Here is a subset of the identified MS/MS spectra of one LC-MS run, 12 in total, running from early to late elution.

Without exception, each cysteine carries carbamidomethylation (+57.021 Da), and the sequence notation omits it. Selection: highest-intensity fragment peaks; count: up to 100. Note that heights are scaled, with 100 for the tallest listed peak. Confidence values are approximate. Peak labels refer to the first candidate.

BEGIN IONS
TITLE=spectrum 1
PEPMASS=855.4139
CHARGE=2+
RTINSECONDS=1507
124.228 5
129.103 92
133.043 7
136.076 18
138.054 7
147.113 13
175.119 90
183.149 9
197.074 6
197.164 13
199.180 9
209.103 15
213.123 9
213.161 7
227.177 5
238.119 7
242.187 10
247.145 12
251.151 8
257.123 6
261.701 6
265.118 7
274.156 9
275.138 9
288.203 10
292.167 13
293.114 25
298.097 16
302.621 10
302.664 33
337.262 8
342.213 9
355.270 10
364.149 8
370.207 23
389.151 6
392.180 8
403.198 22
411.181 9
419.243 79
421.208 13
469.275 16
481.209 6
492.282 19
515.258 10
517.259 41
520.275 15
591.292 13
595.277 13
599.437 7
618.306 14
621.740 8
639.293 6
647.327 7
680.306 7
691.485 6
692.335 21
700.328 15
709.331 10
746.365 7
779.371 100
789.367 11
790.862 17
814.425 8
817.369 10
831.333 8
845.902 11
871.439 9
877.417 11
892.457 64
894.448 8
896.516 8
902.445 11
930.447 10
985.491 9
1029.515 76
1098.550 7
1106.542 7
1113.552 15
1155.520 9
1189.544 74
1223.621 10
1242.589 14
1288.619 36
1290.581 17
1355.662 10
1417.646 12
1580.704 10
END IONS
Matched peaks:
  175.12 y1
  288.20 y2
  419.24 y3
  591.29 y5
  692.34 y6
  779.37 y7
  892.46 y8
  1029.52 y9
  515.26 y9^2
  1189.54 y10
  595.28 y10^2
  1288.62 y11
  1417.65 y12
  709.33 y12^2
  1580.70 y13
  790.86 y13^2
  292.17 b2
  421.21 b3
  520.28 b4
  680.31 b5
  817.37 b6
  930.45 b7
  1290.58 b11
  700.33 y12-18^2
  274.16 b2-18
  275.14 b2-17
  403.20 b3-18
  492.28 a4
  789.37 a6
  845.90 precursor-18^2
  251.15 internal HL
  265.12 internal YE-28
  293.11 internal YE
  298.10 internal CH
  389.15 internal EVC
  392.18 internal YEV
  411.18 internal CHL
  133.04 imm. C(cam)
  136.08 imm. Y
Assignment: KYEVCHLSTGDMLR as its M+1 isotope - secure
Molecular formula: C72H117N21O23S2; Calculated mass: 1707.8073 Da; Residues whose order the peaks leave open: G10-D11

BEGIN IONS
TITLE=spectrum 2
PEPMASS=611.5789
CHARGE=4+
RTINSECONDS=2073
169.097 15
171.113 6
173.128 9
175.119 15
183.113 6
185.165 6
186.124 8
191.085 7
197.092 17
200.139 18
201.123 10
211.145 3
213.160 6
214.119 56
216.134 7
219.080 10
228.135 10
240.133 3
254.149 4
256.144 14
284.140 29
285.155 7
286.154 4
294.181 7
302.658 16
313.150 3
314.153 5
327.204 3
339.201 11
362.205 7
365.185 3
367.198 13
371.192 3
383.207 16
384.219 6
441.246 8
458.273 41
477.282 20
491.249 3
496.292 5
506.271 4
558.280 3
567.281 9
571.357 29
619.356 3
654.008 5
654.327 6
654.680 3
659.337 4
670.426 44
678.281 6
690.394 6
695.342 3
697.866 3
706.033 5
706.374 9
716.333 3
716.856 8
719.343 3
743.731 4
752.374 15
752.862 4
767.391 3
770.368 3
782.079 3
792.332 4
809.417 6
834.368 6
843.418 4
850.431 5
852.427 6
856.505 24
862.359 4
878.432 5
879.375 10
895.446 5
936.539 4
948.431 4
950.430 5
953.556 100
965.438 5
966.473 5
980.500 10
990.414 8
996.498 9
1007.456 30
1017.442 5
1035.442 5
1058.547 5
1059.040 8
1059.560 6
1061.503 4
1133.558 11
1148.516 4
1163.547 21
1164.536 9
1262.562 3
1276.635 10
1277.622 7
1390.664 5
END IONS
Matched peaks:
  175.12 y1
  458.27 y4
  571.36 y5
  670.43 y6
  856.51 y7
  953.56 y8
  477.28 y8^2
  980.50 y17^2
  654.01 y17^3
  1058.55 y19^2
  706.03 y19^3
  743.73 y20^3
  214.12 b2
  327.20 b3
  441.25 y4-17
  936.54 y8-17
  197.09 b2-17
  367.20 b4-17
  878.43 b16-17^2
  186.12 a2
  171.11 internal LG
  185.17 internal VL-28
  200.14 internal NL-28
  211.15 internal LP
  213.16 internal VL
  216.13 internal SK
  228.14 internal NL
  256.14 internal PW-28
  284.14 internal PW
  285.16 internal NLG
  286.15 internal WV
  383.21 internal PWV
  496.29 internal PWVL
  706.37 y19^3 M+1
  1059.04 y19^2 M+1
Assignment: VNLGVGAYRDDNSKPWVLPSVR as its M+1 isotope - probable
Molecular formula: C109H172N32O32; Calculated mass: 2441.2815 Da; Residues whose order the peaks leave open: V1-N2, G4-V5, G6-K14, P19-V21

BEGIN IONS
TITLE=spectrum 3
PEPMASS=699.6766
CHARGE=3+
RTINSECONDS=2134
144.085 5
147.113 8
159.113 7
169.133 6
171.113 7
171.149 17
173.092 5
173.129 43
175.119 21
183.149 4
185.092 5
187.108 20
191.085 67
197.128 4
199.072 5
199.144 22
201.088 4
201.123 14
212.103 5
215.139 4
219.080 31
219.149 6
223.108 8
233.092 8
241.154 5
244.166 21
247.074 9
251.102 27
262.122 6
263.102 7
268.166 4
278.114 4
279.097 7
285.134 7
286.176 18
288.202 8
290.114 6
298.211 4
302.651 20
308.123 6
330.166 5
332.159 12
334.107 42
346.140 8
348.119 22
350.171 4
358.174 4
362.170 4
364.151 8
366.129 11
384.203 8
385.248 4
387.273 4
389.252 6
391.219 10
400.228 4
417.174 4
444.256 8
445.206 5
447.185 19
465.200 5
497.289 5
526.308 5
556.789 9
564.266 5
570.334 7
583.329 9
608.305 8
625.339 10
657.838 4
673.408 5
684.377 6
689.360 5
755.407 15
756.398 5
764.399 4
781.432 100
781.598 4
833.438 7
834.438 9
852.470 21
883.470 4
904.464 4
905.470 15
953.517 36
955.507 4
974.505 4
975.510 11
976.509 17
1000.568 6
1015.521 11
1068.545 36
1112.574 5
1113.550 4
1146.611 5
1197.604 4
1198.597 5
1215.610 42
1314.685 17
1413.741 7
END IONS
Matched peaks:
  175.12 y1
  288.20 y2
  389.25 y3
  526.31 y4
  583.33 y5
  684.38 y6
  781.43 y7
  391.22 y7^2
  852.47 y8
  953.52 y9
  1068.55 y10
  1215.61 y11
  608.31 y11^2
  1314.69 y12
  657.84 y12^2
  1413.74 y13
  219.08 b2
  334.11 b3
  764.40 y7-17
  1197.60 y11-18
  1198.60 y11-17
  191.09 a2
  159.11 internal SV-28
  171.15 internal VV-28
  173.09 internal TA
  187.11 internal SV
  197.13 internal TL-18
  199.14 internal VV
  215.14 internal TL
  223.11 internal YS-28
  233.09 internal YS-18
  247.07 internal MD
  251.10 internal YS
  263.10 internal FD
  268.17 internal SVV-18
  279.10 internal DY
  286.18 internal SVV
  298.21 internal VVV
  332.16 internal YSV-18
  346.14 internal FDT-18
  348.12 internal DYS-18
  350.17 internal YSV
  362.17 internal VFD
  364.15 internal FDT
  366.13 internal DYS
  465.20 internal DYSV
Assignment: SMDYSVVVFDTAPTGHTLR as its M+1 isotope - secure
Molecular formula: C92H142N24O30S; Calculated mass: 2095.0044 Da; Residues whose order the peaks leave open: S1-M2, Y4-V6

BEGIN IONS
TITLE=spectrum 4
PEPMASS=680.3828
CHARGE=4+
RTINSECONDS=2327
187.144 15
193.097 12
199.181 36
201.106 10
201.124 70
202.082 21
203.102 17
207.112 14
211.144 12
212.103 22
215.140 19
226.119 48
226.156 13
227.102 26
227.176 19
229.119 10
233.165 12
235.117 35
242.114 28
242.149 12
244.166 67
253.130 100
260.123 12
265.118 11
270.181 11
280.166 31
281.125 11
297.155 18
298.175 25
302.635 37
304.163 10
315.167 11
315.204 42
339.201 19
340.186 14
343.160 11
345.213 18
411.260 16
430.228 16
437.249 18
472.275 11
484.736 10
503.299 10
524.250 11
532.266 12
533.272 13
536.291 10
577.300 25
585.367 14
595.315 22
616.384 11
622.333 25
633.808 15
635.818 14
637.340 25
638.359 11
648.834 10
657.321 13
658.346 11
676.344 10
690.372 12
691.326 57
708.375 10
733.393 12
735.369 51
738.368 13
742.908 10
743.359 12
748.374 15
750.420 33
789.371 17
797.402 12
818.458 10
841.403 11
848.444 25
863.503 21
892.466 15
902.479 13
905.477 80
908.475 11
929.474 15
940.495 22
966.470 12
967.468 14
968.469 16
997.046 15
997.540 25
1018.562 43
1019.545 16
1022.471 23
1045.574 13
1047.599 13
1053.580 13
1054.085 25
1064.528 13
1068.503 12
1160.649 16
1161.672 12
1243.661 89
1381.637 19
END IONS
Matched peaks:
  244.17 y2
  315.20 y3
  430.23 y4
  577.30 y5
  735.37 y7
  848.44 y8
  905.48 y9
  1018.56 y10
  1243.66 y12
  622.33 y12^2
  940.50 y18^2
  997.05 y19^2
  1053.58 y20^2
  201.12 b2
  315.17 b3
  226.16 y2-18
  298.18 y3-17
  297.16 b3-18
  595.32 b6-17
  339.20 internal IPQ
  411.26 internal PSLL
  997.54 y19^2 M+1
  1054.09 y20^2 M+1
Assignment: ISNPSLLLNSGHKIPQLGLGTFDAPK as its M+1 isotope - secure
Molecular formula: C123H201N33O36; Calculated mass: 2716.4912 Da; Residues whose order the peaks leave open: I1-S2, P4-L6, N9-I14, P15-Q16, G20-T21, P25-K26

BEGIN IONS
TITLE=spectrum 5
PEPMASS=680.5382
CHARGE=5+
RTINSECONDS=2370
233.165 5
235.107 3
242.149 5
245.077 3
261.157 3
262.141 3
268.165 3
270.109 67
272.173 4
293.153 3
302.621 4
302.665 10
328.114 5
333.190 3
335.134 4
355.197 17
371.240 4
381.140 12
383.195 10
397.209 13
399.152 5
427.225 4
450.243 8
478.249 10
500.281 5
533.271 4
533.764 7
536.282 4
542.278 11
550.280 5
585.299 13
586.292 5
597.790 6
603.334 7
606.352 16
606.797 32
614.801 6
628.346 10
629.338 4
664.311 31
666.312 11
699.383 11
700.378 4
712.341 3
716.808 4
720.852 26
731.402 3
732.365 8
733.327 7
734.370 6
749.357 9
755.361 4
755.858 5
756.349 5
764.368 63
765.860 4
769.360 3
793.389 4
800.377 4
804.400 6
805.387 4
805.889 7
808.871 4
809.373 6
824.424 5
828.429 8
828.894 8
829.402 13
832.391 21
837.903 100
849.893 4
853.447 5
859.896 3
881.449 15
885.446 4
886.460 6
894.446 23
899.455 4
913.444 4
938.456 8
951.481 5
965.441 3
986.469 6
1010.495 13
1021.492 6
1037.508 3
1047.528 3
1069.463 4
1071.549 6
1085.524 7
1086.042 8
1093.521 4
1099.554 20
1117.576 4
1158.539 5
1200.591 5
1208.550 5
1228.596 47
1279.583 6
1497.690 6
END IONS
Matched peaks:
  450.24 y3
  606.35 y4
  478.25 y7^2
  542.28 y8^2
  606.80 y9^2
  664.31 y10^2
  720.85 y11^2
  764.37 y12^2
  837.90 y13^2
  894.45 y14^2
  733.33 b7
  832.39 b8
  986.47 b10
  1099.55 b11
  550.28 b11^2
  1228.60 b12
  614.80 b12^2
  1497.69 b15
  749.36 b15^2
  805.89 b16^2
  938.46 y7-17
  533.27 y8-18^2
  533.76 y8-17^2
  597.79 y9-18^2
  712.34 y11-17^2
  755.36 y12-18^2
  755.86 y12-17^2
  828.89 y13-18^2
  885.45 y14-18^2
  804.40 a8
  233.17 internal IF-28
  235.11 internal FS
  245.08 internal DE
  261.16 internal IF
  268.17 internal PGI
  270.11 internal PGD
  383.20 internal PGDI
  397.21 internal PGIE
  399.15 internal EPGD
  829.40 y13-18^2 M+1
Assignment: FAGEGDRVPGIEPGDIIFSLDEQPHDRFQR as its M+1 isotope - secure
Molecular formula: C150H225N43O48; Calculated mass: 3396.6487 Da; Residues whose order the peaks leave open: F1-R7, P9-G10, P13-D15, P24-D26, F28-R30

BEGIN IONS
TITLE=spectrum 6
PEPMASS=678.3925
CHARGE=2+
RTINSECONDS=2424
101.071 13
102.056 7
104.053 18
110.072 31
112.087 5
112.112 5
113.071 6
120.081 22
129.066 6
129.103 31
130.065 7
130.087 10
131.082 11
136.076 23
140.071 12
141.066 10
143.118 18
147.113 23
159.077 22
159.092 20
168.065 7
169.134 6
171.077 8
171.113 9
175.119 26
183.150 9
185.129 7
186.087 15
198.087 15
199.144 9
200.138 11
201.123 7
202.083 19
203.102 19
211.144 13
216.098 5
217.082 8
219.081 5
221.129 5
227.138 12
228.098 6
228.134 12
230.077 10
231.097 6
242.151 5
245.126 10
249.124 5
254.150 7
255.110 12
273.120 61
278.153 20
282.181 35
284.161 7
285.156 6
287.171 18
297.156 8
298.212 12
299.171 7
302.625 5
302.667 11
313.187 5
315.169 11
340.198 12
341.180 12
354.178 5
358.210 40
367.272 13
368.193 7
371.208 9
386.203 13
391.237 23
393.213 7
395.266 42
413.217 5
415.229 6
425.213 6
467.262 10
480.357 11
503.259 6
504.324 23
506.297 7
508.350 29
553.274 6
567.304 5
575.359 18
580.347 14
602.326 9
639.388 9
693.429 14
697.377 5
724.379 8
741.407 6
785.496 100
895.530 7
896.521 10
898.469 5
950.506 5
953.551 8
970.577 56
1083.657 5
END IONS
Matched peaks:
  147.11 y1
  278.15 y2
  391.24 y3
  504.32 y4
  575.36 y5
  785.50 y7
  970.58 y9
  1083.66 y10
  159.08 b2
  216.10 b3
  273.12 b4
  386.20 b5
  129.10 y1-18
  130.09 y1-17
  896.52 y8-17
  953.55 y9-17
  141.07 b2-18
  198.09 b3-18
  255.11 b4-18
  368.19 b5-18
  425.21 b6-18
  553.27 b7-18
  131.08 a2
  245.13 a4
  358.21 a5
  202.08 internal SGG
  228.13 internal GGI
  282.18 internal PLA
  285.16 internal GGIG
  298.21 internal LAL
  299.17 internal IGQ
  315.17 internal SGGI
  395.27 internal PLAL
  508.35 internal PLALL
  639.39 internal PLALLM
  101.07 imm. Q
  104.05 imm. M
Assignment: ASGGIGQPLALLMK - secure
Molecular formula: C60H106N16O17S; Calculated mass: 1354.7643 Da; Residues whose order the peaks leave open: A1-S2, G6-Q7, P8-L9

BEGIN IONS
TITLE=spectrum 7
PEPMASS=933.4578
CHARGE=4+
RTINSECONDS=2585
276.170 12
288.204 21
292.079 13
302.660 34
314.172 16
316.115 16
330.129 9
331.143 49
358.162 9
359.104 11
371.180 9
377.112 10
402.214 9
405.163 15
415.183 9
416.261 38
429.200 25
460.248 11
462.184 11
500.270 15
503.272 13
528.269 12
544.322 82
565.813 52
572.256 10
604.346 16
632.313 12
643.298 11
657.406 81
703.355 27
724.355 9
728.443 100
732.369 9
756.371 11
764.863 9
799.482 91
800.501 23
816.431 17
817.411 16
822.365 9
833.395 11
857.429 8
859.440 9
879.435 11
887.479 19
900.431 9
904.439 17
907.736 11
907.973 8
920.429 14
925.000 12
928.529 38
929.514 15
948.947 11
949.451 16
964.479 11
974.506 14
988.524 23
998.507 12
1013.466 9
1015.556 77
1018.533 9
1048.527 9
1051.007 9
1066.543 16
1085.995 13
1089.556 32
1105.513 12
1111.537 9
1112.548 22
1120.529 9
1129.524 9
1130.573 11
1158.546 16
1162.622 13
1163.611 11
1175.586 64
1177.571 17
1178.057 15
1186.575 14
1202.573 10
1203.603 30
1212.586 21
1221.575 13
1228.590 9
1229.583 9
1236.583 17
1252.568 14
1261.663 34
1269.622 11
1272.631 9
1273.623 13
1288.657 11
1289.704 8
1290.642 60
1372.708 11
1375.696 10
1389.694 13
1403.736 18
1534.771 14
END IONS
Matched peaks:
  288.20 y2
  416.26 y3
  544.32 y4
  657.41 y5
  728.44 y6
  799.48 y7
  928.53 y8
  1015.56 y9
  1175.59 y10
  1288.66 y11
  1375.70 y12
  1048.53 y20^2
  314.17 b3
  429.20 b4
  528.27 b5
  643.30 b6
  756.37 b7
  1013.47 b9
  964.48 b18^2
  1086.00 b21^2
  1178.06 b23^2
  1221.58 b24^2
  1105.51 b32^3
  998.51 y9-17
  1158.55 y10-17
  1212.59 b24-18^2
  1269.62 b25-17^2
  500.27 a5
  316.12 internal AED
  330.13 internal DVD
  358.16 internal DLE
  359.10 internal CSE-18
  377.11 internal CSE
  415.18 internal AEDV
Assignment: LAEDVDLEQIANDAHGHVGADLASLCSEAALQQIR as its M+1 isotope - secure
Molecular formula: C156H253N47O57S; Calculated mass: 3728.8064 Da; Residues whose order the peaks leave open: L1-E3, E8-Q9, I10-H15, G16-V18, G19-D21, L22-A23, I34-R35

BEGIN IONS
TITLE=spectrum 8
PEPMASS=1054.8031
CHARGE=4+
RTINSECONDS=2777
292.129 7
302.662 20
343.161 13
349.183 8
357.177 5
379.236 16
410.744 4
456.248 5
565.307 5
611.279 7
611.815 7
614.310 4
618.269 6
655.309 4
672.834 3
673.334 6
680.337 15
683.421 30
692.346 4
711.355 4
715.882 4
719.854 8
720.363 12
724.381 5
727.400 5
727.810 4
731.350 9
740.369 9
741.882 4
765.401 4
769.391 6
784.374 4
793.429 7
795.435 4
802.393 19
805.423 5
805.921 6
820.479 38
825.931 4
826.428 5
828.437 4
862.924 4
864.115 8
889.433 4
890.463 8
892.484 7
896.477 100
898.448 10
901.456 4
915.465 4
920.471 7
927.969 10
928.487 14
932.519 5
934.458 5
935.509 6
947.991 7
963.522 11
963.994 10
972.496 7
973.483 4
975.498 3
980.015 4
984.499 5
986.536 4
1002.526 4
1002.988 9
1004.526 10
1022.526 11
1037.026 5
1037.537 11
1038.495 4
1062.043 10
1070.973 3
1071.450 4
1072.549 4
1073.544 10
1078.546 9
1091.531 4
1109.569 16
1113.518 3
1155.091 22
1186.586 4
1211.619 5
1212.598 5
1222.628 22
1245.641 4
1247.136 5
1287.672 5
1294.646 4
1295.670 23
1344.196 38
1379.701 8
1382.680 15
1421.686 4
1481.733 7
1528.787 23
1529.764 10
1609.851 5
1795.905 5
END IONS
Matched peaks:
  683.42 y6
  820.48 y7
  410.74 y7^2
  935.51 y8
  1022.53 y9
  1109.57 y10
  1382.68 y12
  1481.73 y13
  1609.85 y14
  805.42 y14^2
  862.92 y15^2
  1795.91 y16
  898.45 y16^2
  947.99 y17^2
  1004.53 y18^2
  1062.04 y19^2
  1155.09 y20^2
  1211.62 y21^2
  1247.14 y22^2
  1295.67 y23^2
  864.12 y23^3
  1344.20 y24^2
  896.48 y24^3
  1379.70 y25^2
  343.16 b3
  456.25 b4
  614.31 b6
  727.40 b7
  1186.59 b11
  672.83 b13^2
  1528.79 b15
  720.36 b14-18^2
  1294.65 b25-18^2
  357.18 internal NEL
  565.31 internal PPALW
  680.34 internal PPALWD
  673.33 b13^2 M+1
  805.92 y14^2 M+1
Assignment: VNELTGIKESDTGLAPPALWDLVADKVCLSSDHPLQVAR as its M+1 isotope - secure
Molecular formula: C185H300N50O60S; Calculated mass: 4214.1682 Da; Residues whose order the peaks leave open: V1-E3, T5-G6, K8-D11, T12-G13, C28-L29, P34-R39

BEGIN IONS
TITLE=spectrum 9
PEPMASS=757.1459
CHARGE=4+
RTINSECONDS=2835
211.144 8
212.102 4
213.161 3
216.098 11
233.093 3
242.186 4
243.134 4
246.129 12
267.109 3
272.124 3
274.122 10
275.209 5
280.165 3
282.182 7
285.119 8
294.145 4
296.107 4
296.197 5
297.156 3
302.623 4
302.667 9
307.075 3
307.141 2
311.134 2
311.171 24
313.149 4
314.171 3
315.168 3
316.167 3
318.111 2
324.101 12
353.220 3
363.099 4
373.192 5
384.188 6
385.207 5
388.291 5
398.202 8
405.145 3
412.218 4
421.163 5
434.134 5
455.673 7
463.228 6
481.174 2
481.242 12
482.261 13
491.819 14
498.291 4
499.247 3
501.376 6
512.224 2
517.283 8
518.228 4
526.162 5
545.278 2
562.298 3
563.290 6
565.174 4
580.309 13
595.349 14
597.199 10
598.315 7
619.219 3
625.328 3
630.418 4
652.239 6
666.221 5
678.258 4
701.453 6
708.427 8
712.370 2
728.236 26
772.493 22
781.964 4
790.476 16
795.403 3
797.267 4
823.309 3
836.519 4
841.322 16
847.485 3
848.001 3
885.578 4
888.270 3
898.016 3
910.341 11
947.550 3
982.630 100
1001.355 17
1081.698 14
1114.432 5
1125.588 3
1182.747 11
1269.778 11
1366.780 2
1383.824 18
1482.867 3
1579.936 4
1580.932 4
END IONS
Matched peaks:
  275.21 y2
  388.29 y3
  501.38 y4
  630.42 y5
  701.45 y6
  772.49 y7
  885.58 y8
  982.63 y9
  491.82 y9^2
  1081.70 y10
  1182.75 y11
  1269.78 y12
  1383.82 y13
  1579.94 y15
  790.48 y15^2
  898.02 y17^2
  947.55 y18^2
  324.10 b2
  526.16 b4
  597.20 b5
  1366.78 y13-17
  781.96 y15-17^2
  296.11 a2
  272.12 internal AAE
  282.18 internal PIA
  297.16 internal VTN-18
  311.17 internal NPV
  313.15 internal TNP
  314.17 internal AEI
  315.17 internal VTN
  353.22 internal PIAA
  363.10 internal CSD
  373.19 internal CIV
  385.21 internal STVP
  398.20 internal PVNS
  412.22 internal VTNP
  434.13 internal CSDA
  482.26 internal PIAAE
  595.35 internal PIAAEI
  598.32 internal PVNSTV
  1580.93 y15 M+1
Assignment: YCSDAM[+15.9949]ICIVTNPVNSTVPIAAEILKK as its M+2 isotope - probable
Molecular formula: C131H219N33O42S3; Calculated mass: 3022.5178 Da; Residues whose order the peaks leave open: Y1-C2, S3-D4, M6-I9, T11-N12, P13-V14

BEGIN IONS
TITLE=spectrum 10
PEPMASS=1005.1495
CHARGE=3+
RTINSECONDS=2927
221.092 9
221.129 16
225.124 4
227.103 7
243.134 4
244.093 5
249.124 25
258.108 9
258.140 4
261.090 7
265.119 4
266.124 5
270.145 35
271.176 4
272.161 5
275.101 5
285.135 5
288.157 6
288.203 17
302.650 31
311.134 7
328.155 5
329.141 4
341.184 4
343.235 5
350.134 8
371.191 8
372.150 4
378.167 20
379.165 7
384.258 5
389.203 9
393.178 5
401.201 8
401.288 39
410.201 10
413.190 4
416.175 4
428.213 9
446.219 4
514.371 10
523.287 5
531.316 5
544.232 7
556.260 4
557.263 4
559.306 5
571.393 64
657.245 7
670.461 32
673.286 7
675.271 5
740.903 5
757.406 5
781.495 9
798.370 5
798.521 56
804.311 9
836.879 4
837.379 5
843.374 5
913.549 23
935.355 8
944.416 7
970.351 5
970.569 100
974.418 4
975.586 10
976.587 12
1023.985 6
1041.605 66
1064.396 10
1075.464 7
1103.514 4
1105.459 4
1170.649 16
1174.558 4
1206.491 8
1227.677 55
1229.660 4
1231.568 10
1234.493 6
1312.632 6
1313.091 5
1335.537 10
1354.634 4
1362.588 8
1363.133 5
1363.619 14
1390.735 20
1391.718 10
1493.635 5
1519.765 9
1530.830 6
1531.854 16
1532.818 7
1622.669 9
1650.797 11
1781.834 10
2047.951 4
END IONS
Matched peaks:
  288.20 y2
  401.29 y3
  514.37 y4
  571.39 y5
  670.46 y6
  798.52 y7
  913.55 y8
  970.57 y9
  1041.61 y10
  1170.65 y11
  1227.68 y12
  1390.74 y13
  1519.77 y14
  1650.80 y15
  1781.83 y16
  1023.99 y18^2
  1312.63 y23^2
  288.16 b3
  389.20 b4
  446.22 b5
  559.31 b6
  1103.51 b10
  1231.57 b11
  1493.64 b13
  1622.67 b14
  1363.13 b25^2
  271.18 y2-17
  384.26 y3-17
  781.50 y7-17
  1354.63 y24-17^2
  270.15 b3-18
  371.19 b4-18
  428.21 b5-18
  673.29 b12-17^2
  531.32 a6
  221.09 internal YG
  225.12 internal IE-18
  243.13 internal IE
  244.09 internal DQ
  258.11 internal GEA
  261.09 internal EM
  266.12 internal HQ
  272.16 internal TGI
  285.14 internal FH
  350.13 internal EYG
  372.15 internal AGDQ
  401.20 internal TGIE
  413.19 internal FHQ
  416.18 internal MFH
  544.23 internal MFHQ
Assignment: STVTGIEMFHQMMEYGEAGDQVGILLR as its M+1 isotope - secure
Molecular formula: C130H206N34O42S3; Calculated mass: 3011.4191 Da; Residues whose order the peaks leave open: S1-V3, E7-F9, L26-R27

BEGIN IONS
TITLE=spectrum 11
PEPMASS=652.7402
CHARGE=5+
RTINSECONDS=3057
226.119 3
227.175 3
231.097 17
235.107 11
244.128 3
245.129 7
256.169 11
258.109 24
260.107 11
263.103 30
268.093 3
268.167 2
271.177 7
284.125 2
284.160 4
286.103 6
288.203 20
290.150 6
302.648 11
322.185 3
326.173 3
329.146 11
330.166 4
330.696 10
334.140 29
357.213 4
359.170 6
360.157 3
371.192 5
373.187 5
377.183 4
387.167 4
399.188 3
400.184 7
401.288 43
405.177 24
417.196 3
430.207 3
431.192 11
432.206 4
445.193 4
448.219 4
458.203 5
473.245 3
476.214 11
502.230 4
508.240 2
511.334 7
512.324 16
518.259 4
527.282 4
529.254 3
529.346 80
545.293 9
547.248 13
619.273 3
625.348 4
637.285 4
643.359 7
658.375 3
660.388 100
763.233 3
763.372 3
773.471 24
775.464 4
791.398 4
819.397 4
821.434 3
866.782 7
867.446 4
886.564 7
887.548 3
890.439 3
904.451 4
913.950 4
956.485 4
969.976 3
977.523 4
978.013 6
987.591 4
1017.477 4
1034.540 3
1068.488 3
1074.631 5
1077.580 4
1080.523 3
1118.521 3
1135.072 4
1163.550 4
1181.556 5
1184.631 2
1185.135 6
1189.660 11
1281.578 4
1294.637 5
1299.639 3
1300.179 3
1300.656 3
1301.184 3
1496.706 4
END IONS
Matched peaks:
  288.20 y2
  401.29 y3
  529.35 y4
  660.39 y5
  330.70 y5^2
  773.47 y6
  886.56 y7
  987.59 y8
  1074.63 y9
  1189.66 y10
  977.52 y16^2
  1077.58 y18^2
  1135.07 y19^2
  1184.63 y20^2
  290.15 b3
  405.18 b4
  476.21 b5
  547.25 b6
  890.44 b9
  1299.64 b24^2
  271.18 y2-17
  511.33 y4-18
  512.32 y4-17
  643.36 y5-17
  322.19 y5-17^2
  387.17 b4-18
  458.20 b5-18
  377.18 a4
  448.22 a5
  227.18 internal LI
  231.10 internal TE
  235.11 internal FD-28
  244.13 internal KD
  258.11 internal DAA
  260.11 internal MQ
  263.10 internal FD
  330.17 internal TEV
  334.14 internal AFD
  357.21 internal IKD
  371.19 internal DAAI
  417.20 internal DSTL
  432.21 internal KDST
  445.19 internal TEVD
  508.24 internal TYKD
  1185.14 y20^2 M+1
Assignment: AAFDAAITEVDSIKDETYKDSTLIMQLLR as its M+2 isotope - secure
Molecular formula: C143H233N35O49S; Calculated mass: 3256.6537 Da; Residues whose order the peaks leave open: A1-F3, I7-E9, S12-I13, K14-K19, L28-R29

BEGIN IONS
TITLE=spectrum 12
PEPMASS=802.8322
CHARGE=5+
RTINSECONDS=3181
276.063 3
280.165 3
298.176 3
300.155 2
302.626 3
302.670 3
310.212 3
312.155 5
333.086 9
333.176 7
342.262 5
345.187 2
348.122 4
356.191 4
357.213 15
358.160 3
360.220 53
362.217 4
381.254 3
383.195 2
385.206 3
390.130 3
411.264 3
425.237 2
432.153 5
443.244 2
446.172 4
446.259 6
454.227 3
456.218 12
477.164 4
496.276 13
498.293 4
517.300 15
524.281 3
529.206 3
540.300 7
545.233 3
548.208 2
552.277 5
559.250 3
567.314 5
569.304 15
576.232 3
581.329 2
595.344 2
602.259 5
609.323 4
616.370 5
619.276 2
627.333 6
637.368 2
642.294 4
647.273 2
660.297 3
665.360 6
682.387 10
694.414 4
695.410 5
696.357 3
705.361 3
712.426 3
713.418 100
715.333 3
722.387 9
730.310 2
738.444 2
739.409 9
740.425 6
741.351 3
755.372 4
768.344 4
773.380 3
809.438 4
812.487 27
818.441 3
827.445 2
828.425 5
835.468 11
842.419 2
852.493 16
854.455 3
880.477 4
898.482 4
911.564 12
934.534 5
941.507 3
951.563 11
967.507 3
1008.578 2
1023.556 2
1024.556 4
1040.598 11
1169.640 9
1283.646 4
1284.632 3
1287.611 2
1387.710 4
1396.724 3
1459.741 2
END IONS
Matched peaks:
  333.18 y3
  446.26 y4
  517.30 y5
  616.37 y6
  713.42 y7
  357.21 y7^2
  812.49 y8
  1040.60 y10
  1169.64 y11
  1387.71 y13
  456.22 b4
  569.30 b5
  682.39 b6
  739.41 b7
  852.49 b8
  951.56 b9
  1008.58 b10
  1283.65 b12
  1396.72 b13
  695.41 y7-18
  552.28 b5-17
  665.36 b6-17
  722.39 b7-17
  835.47 b8-17
  934.53 b9-17
  276.06 internal CD
  280.17 internal ISP-18
  298.18 internal ISP
  300.16 internal ALD
  333.09 internal GCD
  348.12 internal SME
  356.19 internal NQI
  358.16 internal EEV
  385.21 internal ISPS
  390.13 internal MEE
  425.24 internal EVVP
  432.15 internal VGCD
  446.17 internal GCDL
  477.16 internal SMEE
  496.28 internal PVALD
  540.30 internal PSLLE
  567.31 internal PVALDA
  627.33 internal PSLLES
Assignment: NVNQILGLVGCDLLTISPSLLESLASMEEVVPVALDAK as its M+2 isotope - secure
Molecular formula: C176H299N43O58S2; Calculated mass: 4007.1211 Da; Residues whose order the peaks leave open: N1-Q4, C11-D12, L14-A25, S26-M27, E29-V30, D36-K38

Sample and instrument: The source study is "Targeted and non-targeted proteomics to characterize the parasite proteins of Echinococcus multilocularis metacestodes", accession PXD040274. The analysed material came from Echinococcus multilocularis. Sample conditions: material: metacestode vesicle tissue; method: nanoLC C18, Q Exactive, data-dependent label-free. The digestion used trypsin. Fragmentation used: HCD.